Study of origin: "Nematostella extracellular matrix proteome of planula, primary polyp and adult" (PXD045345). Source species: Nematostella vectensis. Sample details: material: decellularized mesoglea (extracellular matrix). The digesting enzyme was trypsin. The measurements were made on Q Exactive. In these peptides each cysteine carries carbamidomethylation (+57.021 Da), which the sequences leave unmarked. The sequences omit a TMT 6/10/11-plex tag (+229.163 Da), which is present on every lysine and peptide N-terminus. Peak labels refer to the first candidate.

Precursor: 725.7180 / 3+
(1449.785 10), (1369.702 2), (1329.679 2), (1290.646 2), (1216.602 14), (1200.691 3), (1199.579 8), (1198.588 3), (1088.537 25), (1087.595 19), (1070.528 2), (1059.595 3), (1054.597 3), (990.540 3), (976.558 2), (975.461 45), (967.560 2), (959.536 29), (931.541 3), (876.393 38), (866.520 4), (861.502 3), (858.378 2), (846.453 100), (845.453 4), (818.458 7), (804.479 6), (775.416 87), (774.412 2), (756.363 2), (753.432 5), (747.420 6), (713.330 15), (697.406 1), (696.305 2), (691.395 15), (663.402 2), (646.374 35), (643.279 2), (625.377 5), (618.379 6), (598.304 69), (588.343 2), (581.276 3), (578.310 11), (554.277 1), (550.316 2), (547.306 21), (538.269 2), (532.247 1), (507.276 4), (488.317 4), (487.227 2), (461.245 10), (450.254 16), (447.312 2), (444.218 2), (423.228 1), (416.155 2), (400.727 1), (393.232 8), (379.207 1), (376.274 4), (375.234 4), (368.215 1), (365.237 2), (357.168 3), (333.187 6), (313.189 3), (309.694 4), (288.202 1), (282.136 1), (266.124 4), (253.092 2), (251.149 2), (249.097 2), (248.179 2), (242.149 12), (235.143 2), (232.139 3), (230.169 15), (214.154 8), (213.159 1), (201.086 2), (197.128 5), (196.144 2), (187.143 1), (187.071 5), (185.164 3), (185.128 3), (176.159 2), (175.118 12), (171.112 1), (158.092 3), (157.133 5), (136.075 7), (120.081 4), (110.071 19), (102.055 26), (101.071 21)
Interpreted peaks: 846.453 b6+; 775.416 b5+; 598.304 y5+; 975.461 y8+; 876.393 y7+; 646.374 b4+; 959.536 b7+; 102.055 Imm-E; 1088.537 y9+; 101.071 Imm-Q; 547.306 b3+; 110.071 Imm-H; 1087.595 b8+; 450.254 b2+; 230.169 intact tag; 713.330 y6+; 1216.602 y10+; 242.149 internal-IQ; 175.118 y1+; 461.245 y4+; 214.154 internal-IQ-CO; 1199.579 y10-NH3+; 393.232 b1+; 136.075 Imm-Y; 818.458 a6+; 333.187 y3+; 747.420 a5+; 618.379 a4+; 157.133 internal-AI-CO; 197.128 internal-PV; 266.124 internal-HQ; 185.128 internal-AI; 232.139 y2+; 1198.588 y10-H2O+; 931.541 a7+; 185.164 internal-IV-CO; 581.276 y5-NH3+; 158.092 y1-NH3+; 357.168 y6++; 1059.595 a8+; 1329.679 y11+; 858.378 y7-H2O+; 1070.528 y9-H2O+; 201.086 internal-EA; 416.155 internal-YDH; 253.092 internal-DH; 444.218 y4-NH3+; 696.305 y6-NH3+; 365.237 a1+; 213.159 internal-IV
Proposed peptide: YGPVEAIQIVYDHQTGR [0.99]
PTMs: only the fixed ones | Formula: C95[13C]4H152N25[15N]O29 | Bonds covered: 16 of 16 | From protein: RRM domain-containing protein (NEMVEDRAFT_v1g94276, A7RUS7) | Location: 118-134 | Measured neutral mass: 2174.132 Da